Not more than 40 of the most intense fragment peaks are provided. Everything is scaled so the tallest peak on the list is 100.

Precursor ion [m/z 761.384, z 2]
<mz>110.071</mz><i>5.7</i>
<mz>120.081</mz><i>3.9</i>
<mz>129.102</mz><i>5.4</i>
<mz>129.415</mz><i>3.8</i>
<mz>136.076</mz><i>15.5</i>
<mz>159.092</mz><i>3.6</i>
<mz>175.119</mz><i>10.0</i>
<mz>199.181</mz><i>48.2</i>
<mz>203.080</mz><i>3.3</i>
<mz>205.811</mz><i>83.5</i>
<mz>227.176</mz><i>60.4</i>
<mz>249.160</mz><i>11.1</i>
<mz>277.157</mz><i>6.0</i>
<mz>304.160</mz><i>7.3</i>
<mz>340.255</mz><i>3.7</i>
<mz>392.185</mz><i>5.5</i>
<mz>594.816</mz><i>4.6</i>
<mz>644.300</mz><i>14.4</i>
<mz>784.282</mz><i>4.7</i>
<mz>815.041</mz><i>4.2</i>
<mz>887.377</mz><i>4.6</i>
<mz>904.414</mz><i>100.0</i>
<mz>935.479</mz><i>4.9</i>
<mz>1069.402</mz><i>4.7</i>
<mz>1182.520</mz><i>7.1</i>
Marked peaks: 175.119 -> y1 +R, 304.160 -> y2 +E, 644.300 -> y5 +PNE, 904.414 -> y7 +PY, 1182.520 -> y9 +YD, 227.176 -> b2 +LL, 340.255 -> b3 +L, 887.377 -> y7-NH3, 199.181 -> a2, 249.160 -> LY-CO internal, 277.157 -> LY internal, 136.076 -> immonium Y
Peptide call: LLLYDPYPNEER (99%)
Mods: none | Elemental formula: C70H104N16O22 | Matched intensity: 68% | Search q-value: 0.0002 | Taxon: Pyrococcus furiosus | Precursor neutral mass: 1520.753 Da | Residues the ladder does not order: Y4-D5, P6-Y7, P8-E10

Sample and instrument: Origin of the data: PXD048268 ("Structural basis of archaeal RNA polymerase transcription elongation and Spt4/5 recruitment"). Material from Pyrococcus furiosus was analysed. Conditions of this sample: strain: HisOnly; material: His-tag affinity eluate from cell lysate; genotype: plasmid expressing 6xHis-tag only; treatment: pulldown bait: His-tag only (control); time: 12 hours growth; medium: half-strength SME with yeast extract, peptone, pyruvate; setting: 95 °C, anaerobic. Proteins were digested with trypsin. Analysis was carried out on Q Exactive HF.